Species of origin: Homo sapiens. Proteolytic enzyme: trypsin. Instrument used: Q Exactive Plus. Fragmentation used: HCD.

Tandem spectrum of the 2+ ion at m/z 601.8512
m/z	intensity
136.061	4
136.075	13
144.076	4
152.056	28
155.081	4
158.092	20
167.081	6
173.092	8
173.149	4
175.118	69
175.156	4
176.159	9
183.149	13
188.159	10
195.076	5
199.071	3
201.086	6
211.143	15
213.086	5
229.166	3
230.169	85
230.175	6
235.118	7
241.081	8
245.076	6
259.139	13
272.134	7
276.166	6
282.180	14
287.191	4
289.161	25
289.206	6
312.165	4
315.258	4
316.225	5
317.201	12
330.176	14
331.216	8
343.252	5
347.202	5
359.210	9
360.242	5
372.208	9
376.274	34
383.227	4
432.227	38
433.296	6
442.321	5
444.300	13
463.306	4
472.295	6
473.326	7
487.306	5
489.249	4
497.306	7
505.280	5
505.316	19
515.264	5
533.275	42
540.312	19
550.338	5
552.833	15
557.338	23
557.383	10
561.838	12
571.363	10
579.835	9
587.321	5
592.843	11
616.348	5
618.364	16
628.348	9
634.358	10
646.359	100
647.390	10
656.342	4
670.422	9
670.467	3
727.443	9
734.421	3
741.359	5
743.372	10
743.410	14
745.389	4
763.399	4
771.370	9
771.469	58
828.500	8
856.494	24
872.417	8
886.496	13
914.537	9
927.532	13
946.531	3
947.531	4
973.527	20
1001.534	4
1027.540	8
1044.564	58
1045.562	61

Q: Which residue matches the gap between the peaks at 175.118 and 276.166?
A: Here the gap is 101.048, a match for threonine (T) with its residue mass of 101.048.

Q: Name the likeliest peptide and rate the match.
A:
1. (+229.16)-SDTLPLATR	99%

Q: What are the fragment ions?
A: 175.118 -> y1, 276.166 -> y2, 347.202 -> y3, 557.338 -> y5, 670.422 -> y6, 771.469 -> y7, 886.496 -> y8, 317.201 -> b1, 432.227 -> b2, 533.275 -> b3, 646.359 -> b4, 743.410 -> b5, 856.494 -> b6, 927.532 -> b7, 158.092 -> y1-NH3, 259.139 -> y2-NH3, 330.176 -> y3-NH3, 540.312 -> y5-NH3, 515.264 -> b3-H2O, 628.348 -> b4-H2O, 289.206 -> a1, 505.280 -> a3, 618.364 -> a4, 828.500 -> a6, 592.843 -> parent-H2O²⁺, 282.180 -> int. PLA, 383.227 -> int. PLAT, 230.169 -> whole tag

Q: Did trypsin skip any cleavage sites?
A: It has none.

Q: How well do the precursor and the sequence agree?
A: Calculation gives m/z 601.8507, hence an error of +0.8 ppm.

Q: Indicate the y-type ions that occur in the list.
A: y1, y2, y3, y5, y6, y7 and y8.

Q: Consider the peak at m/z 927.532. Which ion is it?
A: That's b7 at m/z 927.532, in other words the first 7 residues (SDTLPLA), charge 1+.